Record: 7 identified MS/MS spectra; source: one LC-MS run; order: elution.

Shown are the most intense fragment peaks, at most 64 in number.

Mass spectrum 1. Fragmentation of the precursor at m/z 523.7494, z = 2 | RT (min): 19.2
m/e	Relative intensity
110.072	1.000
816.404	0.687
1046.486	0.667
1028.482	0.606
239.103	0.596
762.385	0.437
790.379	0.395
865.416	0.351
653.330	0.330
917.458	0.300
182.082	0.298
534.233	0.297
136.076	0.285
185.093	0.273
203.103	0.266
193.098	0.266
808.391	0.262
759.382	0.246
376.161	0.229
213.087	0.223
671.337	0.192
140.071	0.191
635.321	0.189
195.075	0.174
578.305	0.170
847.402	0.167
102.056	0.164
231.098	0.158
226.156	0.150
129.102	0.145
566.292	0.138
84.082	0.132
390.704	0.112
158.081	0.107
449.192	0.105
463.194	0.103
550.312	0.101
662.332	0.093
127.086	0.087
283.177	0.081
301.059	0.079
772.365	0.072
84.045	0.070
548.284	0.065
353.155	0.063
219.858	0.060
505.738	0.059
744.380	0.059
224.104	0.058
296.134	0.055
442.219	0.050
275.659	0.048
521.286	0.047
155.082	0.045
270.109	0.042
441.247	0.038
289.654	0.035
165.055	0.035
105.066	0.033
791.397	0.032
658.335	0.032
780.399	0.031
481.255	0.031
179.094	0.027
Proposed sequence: ETGPKASHGY
How sure: 0.99
Elemental formula: C45H67N13O16 | Precursor mass error: +1.3 ppm | Bonds covered: 9 of 9 | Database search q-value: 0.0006 | Protein match: Src substrate cortactin (CTTN, Q14247)
Interpreted peaks:
mz,ion
182.082,y1+
239.103,y2+
376.161,y3+
463.194,y4+
534.233,y5+
662.332,y6+
759.382,y7+
816.404,y8+
917.458,y9+
231.098,b2+
671.337,b7+
808.391,b8+
865.416,b9+
213.087,b2-H2O+
270.109,b3-H2O+
566.292,b6-H2O+
653.330,b7-H2O+
790.379,b8-H2O+
847.402,b9-H2O+
102.056,a1+
203.103,a2+
780.399,a8+
1046.486,parent+
127.086,int GP-CO
155.082,int GP
226.156,int PK
283.177,int GPK
296.134,int ASH
353.155,int ASHG
521.286,int PKASH
578.305,int PKASHG
84.045,imm. E-H2O
84.082,imm. K-NH3
110.072,imm. H
136.076,imm. Y

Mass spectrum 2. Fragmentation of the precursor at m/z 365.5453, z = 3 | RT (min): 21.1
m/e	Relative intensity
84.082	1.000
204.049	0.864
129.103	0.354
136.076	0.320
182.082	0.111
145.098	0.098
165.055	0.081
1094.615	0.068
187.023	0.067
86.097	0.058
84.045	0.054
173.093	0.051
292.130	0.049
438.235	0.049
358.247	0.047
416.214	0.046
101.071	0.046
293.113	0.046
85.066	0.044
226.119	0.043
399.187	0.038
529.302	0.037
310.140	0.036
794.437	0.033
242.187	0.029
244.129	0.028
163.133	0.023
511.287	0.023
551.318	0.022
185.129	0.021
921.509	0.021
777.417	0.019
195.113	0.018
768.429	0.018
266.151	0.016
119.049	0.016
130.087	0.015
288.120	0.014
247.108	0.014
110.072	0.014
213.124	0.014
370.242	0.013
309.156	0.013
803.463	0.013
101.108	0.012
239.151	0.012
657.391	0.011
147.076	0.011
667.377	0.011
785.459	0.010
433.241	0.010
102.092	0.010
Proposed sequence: KTADKLKQY
How sure: 0.99
Elemental formula: C49H83N13O15 | Precursor mass error: +0.8 ppm | Bonds covered: 7 of 8 | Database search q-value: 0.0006 | Protein match: Arf-GAP with SH3 domain, ANK repeat and PH domain-containing protein 1 (ASAP1, Q9ULH1)
Interpreted peaks:
mz,ion
182.082,y1+
310.140,y2+
438.235,y3+
551.318,y4+
794.437,y6+
433.241,y7++
416.214,b4+
657.391,b6+
292.130,y2-H2O+
293.113,y2-NH3+
777.417,y6-NH3+
213.124,b2-NH3+
399.187,b4-NH3+
101.108,a1+
1094.615,parent+
288.120,int TAD
370.242,int LKQ
84.045,imm. Q-NH3
84.082,imm. K-NH3
86.097,imm. L/I
101.071,imm. Q
136.076,imm. Y

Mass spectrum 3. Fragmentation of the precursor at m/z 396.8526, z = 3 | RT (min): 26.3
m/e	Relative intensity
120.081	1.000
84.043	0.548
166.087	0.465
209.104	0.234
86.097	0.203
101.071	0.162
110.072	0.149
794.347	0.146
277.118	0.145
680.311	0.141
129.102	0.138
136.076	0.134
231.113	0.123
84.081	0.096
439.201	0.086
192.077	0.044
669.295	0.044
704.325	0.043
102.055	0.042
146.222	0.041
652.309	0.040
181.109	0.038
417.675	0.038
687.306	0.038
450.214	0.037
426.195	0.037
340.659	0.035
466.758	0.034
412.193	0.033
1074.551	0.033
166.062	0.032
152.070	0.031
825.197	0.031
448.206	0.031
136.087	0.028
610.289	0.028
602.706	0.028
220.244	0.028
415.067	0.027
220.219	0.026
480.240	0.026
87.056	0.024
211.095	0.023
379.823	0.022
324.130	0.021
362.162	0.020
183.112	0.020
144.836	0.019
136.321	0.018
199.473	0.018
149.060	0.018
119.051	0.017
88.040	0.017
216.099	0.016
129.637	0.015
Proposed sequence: AHDRAENTQF
How sure: 0.99
Elemental formula: C49H73N17O18 | Precursor mass error: +3.4 ppm | Bonds covered: 6 of 9 | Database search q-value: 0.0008 | Protein match: Heme oxygenase 2 (HMOX2, P30519)
Interpreted peaks:
mz,ion
166.087,y1+
209.104,b2+
324.130,b3+
680.311,b6+
340.659,b6++
794.347,b7+
448.206,b8++
277.118,y2-NH3+
439.201,b8-H2O++
181.109,a2+
216.099,int NT
87.056,imm. N
88.040,imm. D
101.071,imm. Q
102.055,imm. E
110.072,imm. H
120.081,imm. F

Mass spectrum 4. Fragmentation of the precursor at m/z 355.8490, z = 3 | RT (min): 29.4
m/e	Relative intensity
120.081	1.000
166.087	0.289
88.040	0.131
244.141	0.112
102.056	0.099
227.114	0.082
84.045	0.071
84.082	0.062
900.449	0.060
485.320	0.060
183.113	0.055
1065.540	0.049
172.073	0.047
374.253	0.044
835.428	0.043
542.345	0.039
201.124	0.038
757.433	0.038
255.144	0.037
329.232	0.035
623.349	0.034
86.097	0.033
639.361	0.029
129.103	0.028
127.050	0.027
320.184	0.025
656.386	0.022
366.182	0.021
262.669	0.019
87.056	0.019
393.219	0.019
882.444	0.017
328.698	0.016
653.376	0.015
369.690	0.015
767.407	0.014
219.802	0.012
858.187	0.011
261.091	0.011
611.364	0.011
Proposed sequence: SRIKGNEDF
How sure: 0.99
Elemental formula: C45H72N14O16 | Precursor mass error: +0.1 ppm | Bonds covered: 6 of 8 | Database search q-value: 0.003 | Protein match: Unconventional myosin-X (MYO10, Q9HD67)
Interpreted peaks:
mz,ion
166.087,y1+
244.141,b2+
485.320,b4+
542.345,b5+
656.386,b6+
328.698,b6++
393.219,b7++
900.449,b8+
227.114,b2-NH3+
262.669,b5-H2O++
639.361,b6-NH3+
320.184,b6-NH3++
767.407,b7-H2O+
882.444,b8-H2O+
329.232,a3+
1065.540,parent+
172.073,int GN
84.045,imm. E-H2O
84.082,imm. K-NH3
86.097,imm. L/I
87.056,imm. N
88.040,imm. D
102.056,imm. E
120.081,imm. F

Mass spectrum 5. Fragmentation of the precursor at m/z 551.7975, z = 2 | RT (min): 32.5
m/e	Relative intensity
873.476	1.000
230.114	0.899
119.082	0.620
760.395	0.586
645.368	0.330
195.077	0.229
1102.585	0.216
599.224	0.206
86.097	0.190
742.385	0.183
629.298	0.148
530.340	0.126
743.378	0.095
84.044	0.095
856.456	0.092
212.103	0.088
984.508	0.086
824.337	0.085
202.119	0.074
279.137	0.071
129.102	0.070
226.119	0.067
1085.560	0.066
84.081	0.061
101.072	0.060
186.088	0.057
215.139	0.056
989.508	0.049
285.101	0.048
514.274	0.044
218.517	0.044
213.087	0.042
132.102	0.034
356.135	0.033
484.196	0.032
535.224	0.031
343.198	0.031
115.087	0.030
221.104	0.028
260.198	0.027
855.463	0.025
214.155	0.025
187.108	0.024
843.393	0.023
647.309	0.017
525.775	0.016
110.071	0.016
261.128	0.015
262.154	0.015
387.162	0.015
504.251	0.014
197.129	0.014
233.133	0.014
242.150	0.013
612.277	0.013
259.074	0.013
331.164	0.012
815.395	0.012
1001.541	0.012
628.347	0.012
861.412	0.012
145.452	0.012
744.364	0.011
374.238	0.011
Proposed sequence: TQIDDRNKL
How sure: 0.99
Elemental formula: C45H79N15O17 | Precursor mass error: +2.4 ppm | Bonds covered: 8 of 8 | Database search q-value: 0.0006 | Protein match: Cohesin subunit SA-1 (STAG1, Q8WVM7)
Interpreted peaks:
mz,ion
132.102,y1+
260.198,y2+
374.238,y3+
530.340,y4+
645.368,y5+
760.395,y6+
873.476,y7+
1001.541,y8+
230.114,b2+
343.198,b3+
843.393,b7+
628.347,y5-NH3+
742.385,y6-H2O+
743.378,y6-NH3+
855.463,y7-H2O+
856.456,y7-NH3+
984.508,y8-NH3+
212.103,b2-H2O+
213.087,b2-NH3+
202.119,a2+
1102.585,parent+
214.155,int QI-CO
242.150,int QI
387.162,int DDR
514.274,int DRNK
84.044,imm. Q-NH3
84.081,imm. K-NH3
86.097,imm. L/I
101.072,imm. Q

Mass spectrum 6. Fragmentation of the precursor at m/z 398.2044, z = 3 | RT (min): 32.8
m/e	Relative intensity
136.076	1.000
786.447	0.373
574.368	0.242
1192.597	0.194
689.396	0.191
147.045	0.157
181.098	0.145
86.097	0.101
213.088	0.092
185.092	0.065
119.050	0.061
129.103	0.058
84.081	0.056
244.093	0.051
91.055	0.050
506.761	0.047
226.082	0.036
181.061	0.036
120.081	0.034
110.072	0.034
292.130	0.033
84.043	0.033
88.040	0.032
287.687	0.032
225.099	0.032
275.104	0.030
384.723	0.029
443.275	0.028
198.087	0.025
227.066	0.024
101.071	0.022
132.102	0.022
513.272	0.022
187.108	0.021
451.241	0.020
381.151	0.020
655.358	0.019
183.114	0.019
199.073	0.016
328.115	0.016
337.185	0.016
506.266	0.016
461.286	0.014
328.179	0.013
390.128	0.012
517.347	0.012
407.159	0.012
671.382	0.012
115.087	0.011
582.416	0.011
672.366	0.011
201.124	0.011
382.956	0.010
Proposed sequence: YQDPDGTRKL
How sure: 0.99
Elemental formula: C51H81N15O18 | Precursor mass error: +2.5 ppm | Bonds covered: 6 of 9 | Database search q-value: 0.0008 | Protein match: CCR4-NOT transcription complex subunit 6-like (CNOT6L, Q96LI5)
Interpreted peaks:
mz,ion
132.102,y1+
517.347,y4+
574.368,y5+
287.687,y5++
689.396,y6+
786.447,y7+
451.241,y8++
292.130,b2+
407.159,b3+
671.382,y6-H2O+
672.366,y6-NH3+
384.723,y7-H2O++
506.266,y9-H2O++
506.761,y9-NH3++
275.104,b2-NH3+
390.128,b3-NH3+
1192.597,parent+
185.092,int DP-CO
213.088,int DP
244.093,int QD
328.115,int DPD
443.275,int GTRK
655.358,int PDGTRK
84.043,imm. Q-NH3
84.081,imm. K-NH3
86.097,imm. L/I
88.040,imm. D
101.071,imm. Q
136.076,imm. Y

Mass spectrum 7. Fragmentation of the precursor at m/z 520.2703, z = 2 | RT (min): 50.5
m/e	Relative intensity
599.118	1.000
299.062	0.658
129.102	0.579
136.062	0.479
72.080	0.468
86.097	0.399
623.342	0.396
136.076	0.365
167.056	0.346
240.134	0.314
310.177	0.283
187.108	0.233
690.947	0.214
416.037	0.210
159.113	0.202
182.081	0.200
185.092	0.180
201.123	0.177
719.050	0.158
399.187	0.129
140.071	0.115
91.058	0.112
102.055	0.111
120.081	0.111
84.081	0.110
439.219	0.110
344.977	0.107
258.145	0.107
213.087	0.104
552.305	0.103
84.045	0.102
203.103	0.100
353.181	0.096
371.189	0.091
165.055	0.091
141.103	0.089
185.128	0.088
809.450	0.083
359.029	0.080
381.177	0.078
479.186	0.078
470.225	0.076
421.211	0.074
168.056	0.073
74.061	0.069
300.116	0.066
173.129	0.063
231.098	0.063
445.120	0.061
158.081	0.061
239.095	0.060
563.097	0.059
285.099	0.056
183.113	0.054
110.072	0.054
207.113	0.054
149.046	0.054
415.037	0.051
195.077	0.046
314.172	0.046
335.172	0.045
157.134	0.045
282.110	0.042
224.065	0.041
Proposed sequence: ETSVALEKY
How sure: 0.99
Elemental formula: C46H74N10O17 | Precursor mass error: +2.6 ppm | Bonds covered: 6 of 8 | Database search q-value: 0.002 | Protein match: General transcription and DNA repair factor IIH helicase subunit XPD (ERCC2, P18074)
Interpreted peaks:
mz,ion
182.081,y1+
310.177,y2+
439.219,y3+
552.305,y4+
623.342,y5+
809.450,y7+
231.098,b2+
421.211,y3-H2O+
213.087,b2-H2O+
399.187,b4-H2O+
470.225,b5-H2O+
102.055,a1+
203.103,a2+
240.134,int SVA-H2O
258.145,int SVA
314.172,int ALE
72.080,imm. V
74.061,imm. T
84.045,imm. E-H2O
84.081,imm. K-NH3
86.097,imm. L/I
136.076,imm. Y

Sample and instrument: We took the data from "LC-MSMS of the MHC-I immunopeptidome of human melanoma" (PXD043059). Taxon: Homo sapiens. Experimental condition: extract: MHC class I immunoprecipitated peptides. The experiment did not involve protease digestion of the sample. Note that the instrument was orbitrap.